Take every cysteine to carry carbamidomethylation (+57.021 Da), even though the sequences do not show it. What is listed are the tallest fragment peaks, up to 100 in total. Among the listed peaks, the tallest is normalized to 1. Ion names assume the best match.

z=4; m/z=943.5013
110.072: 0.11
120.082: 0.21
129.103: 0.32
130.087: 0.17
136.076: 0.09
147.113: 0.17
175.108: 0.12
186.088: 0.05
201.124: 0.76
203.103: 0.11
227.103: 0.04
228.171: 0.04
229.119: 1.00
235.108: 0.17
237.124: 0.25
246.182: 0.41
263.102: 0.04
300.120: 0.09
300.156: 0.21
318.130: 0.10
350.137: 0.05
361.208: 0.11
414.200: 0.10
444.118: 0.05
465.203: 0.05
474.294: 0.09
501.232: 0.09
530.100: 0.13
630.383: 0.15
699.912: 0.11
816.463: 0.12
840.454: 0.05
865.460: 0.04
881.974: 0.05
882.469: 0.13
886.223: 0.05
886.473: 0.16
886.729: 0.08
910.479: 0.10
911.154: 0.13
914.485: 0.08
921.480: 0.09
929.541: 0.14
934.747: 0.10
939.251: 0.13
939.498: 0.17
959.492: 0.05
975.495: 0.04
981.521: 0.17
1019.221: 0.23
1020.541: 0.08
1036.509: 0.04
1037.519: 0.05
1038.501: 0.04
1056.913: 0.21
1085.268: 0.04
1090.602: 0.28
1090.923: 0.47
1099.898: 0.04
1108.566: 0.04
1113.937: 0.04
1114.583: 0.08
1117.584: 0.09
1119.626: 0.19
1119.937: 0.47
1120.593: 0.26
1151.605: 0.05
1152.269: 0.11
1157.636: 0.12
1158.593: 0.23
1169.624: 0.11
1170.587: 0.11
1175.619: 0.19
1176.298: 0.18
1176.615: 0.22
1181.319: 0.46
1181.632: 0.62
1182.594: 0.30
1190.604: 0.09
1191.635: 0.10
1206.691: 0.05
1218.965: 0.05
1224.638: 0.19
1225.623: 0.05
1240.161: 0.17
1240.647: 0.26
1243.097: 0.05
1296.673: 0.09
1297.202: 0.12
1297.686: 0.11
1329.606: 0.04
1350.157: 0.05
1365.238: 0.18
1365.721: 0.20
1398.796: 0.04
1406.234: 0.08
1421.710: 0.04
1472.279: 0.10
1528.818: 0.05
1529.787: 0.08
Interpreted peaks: y1 +K at 147.113, y2 +V at 246.182, y3 +D at 361.208, y4 +I at 474.294, y6 +GV at 630.383, y7 +W at 816.463, y8 +L at 929.541, y12 at 1398.796, y12++ at 699.912, y20++ at 1190.604, y21++ +V at 1240.161, y22++ +I at 1296.673, y23++ +H at 1365.238, y23+++ at 910.479, y25+++ +NV at 981.521, y26+++ +L at 1019.221, y27+++ +L at 1056.913, y28+++ +T at 1090.602, y30+++ +NS at 1157.636, y31++++ +A at 886.223, b2 +VE at 229.119, b3 +A at 300.156, b4 +N at 414.200, b5 +S at 501.232, b31+++ at 1175.619, y1-H2O at 129.103, y1-NH3 at 130.087, y2-H2O at 228.171, y15-H2O++ at 886.473, y19-NH3++ at 1108.566, y24-NH3++ at 1406.234, a2 at 201.124, internal AN at 186.088, internal FD-CO at 235.108, internal FD at 263.102, immonium H at 110.072, immonium F at 120.082
Plausible peptides:
1) VEANSTLLNVHIVFEGEKEFDQNVKLWGVIDVK picked at isotope +1 (0.60)
2) VEANSTLLN[Deamidated]VHIVFEGEKEFDQNVKLWGVIDVK (0.25)

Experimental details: The sample derives from Homo sapiens. Proteins were cut into peptides with trypsin. The method of fragmentation was HCD.